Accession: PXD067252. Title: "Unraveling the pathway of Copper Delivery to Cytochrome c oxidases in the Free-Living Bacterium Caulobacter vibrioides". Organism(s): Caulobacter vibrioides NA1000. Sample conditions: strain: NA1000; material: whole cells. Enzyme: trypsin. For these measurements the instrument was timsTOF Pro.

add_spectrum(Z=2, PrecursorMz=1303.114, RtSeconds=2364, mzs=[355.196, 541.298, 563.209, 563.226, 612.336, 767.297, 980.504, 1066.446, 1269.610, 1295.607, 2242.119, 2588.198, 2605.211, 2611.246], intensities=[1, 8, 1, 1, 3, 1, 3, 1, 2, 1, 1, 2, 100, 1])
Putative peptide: M[Oxidation]TDAQGFDALASLSSNPEAAAPAEPK, fairly high, 90%
Modifications: oxidation on M1 | Chemical formula: C110H173N29O42S | Cleavages seen: 7 of 25 | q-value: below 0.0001 | Source protein: Small ribosomal subunit protein uS9 (rpsI, B8H554) | Precursor neutral mass: 2604.213 Da
Fragment assignments:
- 541.298: y5
- 612.336: y6
- 980.504: y10
- 2242.119: y23
- 563.209: b5
- 767.297: b7
- 1066.446: b10
- 355.196: y3-H2O
- 2605.211: precursor